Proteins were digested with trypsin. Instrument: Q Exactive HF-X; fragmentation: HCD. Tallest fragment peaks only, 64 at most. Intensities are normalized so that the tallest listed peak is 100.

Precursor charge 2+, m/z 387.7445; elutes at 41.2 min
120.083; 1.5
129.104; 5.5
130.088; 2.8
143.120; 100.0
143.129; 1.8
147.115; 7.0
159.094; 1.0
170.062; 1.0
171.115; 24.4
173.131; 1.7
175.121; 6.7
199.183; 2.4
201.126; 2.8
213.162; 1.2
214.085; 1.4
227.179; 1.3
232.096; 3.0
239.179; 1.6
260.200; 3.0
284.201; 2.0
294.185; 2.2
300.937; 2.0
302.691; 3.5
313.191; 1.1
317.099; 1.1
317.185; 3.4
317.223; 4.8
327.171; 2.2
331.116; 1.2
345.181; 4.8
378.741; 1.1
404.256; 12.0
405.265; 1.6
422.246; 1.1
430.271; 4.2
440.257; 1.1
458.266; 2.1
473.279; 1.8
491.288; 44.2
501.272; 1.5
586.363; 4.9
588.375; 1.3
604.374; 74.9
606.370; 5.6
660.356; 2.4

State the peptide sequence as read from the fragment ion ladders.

From precursor m/z 387.7445 and charge 2+, the neutral mass comes to 773.474 Da.

y series, read from the C-terminus, beginning at water plus a proton (19.018):
y1 147.115: +128.097 = K
y2 260.200: +113.085 = L/I
y3 317.223: +57.023 = G
y4 404.256: +87.033 = S
y5 491.288: +87.032 = S
y6 604.374: +113.086 = L/I
Subtracting the last y ion from MH+: 170.11 = a mass that would fit A + V, or G + L/I

b-ion series, N-terminus onward, starting at 1.007 (a proton):
b2 171.115: +170.108 = a mass that would fit A + V, or G + L/I
b3 284.201: +113.086 = L/I
b5 458.266: +174.065 = a mass that would fit A + C, or S + S
Going from the last b ion to the whole peptide (MH+ minus water): 298.21 = a gap, not read here

Putting the steps together: (170.108 Da)LSSGLK. This is not a full sequence. Each L may be isoleucine.

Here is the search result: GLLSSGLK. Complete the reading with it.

- GL: calculated 170.106, observed 170.108
Total: 773.465 Da calculated, 773.474 Da from the precursor.

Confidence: 0.99
Peak identities: [(129.104, "y1-H2O"), (130.088, "y1-NH3"), (143.120, "a2"), (147.115, "y1"), (171.115, "b2"), (173.131, "int LS-CO"), (199.183, "int LL-CO"), (201.126, "int LS"), (214.085, "int SSG-H2O"), (227.179, "int LL"), (232.096, "int SSG"), (260.200, "y2"), (284.201, "b3"), (302.691, "y6++"), (317.223, "y3"), (345.181, "int LSSG"), (378.741, "prec-H2O++"), (404.256, "y4"), (430.271, "a5"), (440.257, "b5-H2O"), (458.266, "b5"), (473.279, "y5-H2O"), (491.288, "y5"), (586.363, "y6-H2O"), (604.374, "y6")]